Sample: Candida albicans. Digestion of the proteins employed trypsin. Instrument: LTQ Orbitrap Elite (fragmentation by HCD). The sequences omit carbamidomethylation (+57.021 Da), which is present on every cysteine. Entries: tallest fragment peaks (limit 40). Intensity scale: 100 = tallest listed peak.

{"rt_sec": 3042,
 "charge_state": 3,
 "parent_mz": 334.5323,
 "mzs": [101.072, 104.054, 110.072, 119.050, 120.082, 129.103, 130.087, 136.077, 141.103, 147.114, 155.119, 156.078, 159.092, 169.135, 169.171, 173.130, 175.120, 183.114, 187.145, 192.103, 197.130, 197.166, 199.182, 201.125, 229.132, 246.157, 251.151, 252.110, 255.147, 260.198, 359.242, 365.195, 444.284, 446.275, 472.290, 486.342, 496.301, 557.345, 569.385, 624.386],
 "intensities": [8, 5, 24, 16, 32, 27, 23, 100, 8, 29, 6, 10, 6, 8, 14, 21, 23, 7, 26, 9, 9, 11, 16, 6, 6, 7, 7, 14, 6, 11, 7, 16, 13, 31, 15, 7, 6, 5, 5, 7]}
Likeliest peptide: YTLNHIIK - confident
Modifications: none | Chemical formula: C47H76N12O12 | Theoretical neutral mass: 1000.5706 Da | Precursor error: +4.5 ppm | Intensity explained: 43% | Bonds covered: 4 of 7 | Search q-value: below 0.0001 | Observed mass: 1000.575 Da | Residues whose order the peaks leave open: Y1-L3, N4-H5
Assignments: {"immonium H": 110.072, "y1-H2O": 129.103, "y1-NH3": 130.087, "immonium Y": 136.077, "y1": 147.114, "y3(2+)": 187.145, "y2": 260.198, "internal-LNH": 365.195, "y5": 624.386}